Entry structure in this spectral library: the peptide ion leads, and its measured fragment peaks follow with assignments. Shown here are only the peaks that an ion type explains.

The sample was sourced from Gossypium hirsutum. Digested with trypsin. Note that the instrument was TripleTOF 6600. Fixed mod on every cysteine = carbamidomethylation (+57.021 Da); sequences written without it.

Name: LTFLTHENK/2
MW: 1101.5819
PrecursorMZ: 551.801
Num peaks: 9
120.081 542 F immonium
215.136 612 b2
261.157 209 y2
344.203 360 b3-H2O
495.254 560 y8 2+
628.301 332 y5
741.382 501 y6
888.454 999 y7
989.505 819 y8
Estimated confidence: 99%